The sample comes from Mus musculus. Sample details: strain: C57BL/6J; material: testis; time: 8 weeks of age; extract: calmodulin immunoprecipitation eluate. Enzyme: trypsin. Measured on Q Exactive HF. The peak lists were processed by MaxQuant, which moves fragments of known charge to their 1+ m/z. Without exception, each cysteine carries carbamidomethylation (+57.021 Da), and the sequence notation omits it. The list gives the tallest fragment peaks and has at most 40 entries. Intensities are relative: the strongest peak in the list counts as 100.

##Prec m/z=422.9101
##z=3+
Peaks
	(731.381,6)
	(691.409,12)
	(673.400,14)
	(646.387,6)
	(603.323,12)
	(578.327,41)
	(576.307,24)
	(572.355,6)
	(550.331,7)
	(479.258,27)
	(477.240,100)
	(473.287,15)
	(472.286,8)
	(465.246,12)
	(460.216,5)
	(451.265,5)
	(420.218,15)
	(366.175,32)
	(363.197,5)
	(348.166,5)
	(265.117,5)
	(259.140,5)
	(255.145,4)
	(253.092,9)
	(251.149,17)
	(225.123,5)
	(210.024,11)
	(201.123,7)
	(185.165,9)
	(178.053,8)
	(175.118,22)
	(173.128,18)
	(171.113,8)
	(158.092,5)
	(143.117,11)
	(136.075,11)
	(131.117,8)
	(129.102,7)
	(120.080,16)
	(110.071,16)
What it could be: {"IHDIVLVGGSTR": 0.60, "IHDLVLVGGSTR": 0.35}
Mass alone cannot separate the I and L versions.
Measured neutral mass: 1265.708 Da
Assignments (best match): H immonium at 110.071, y1-NH3 at 158.092, y1 at 175.118, b2 at 251.149, HD internal at 253.092, y2-NH3 at 259.140, b3-H2O at 348.166, y3 at 363.197, b3 at 366.175, y4 at 420.218, a4 at 451.265, y5-NH3 at 460.216, HDIV internal at 465.246, y5 at 477.240, b4 at 479.258, a5 at 550.331, y6 at 576.307, b5 at 578.327, b6-H2O at 673.400, b6 at 691.409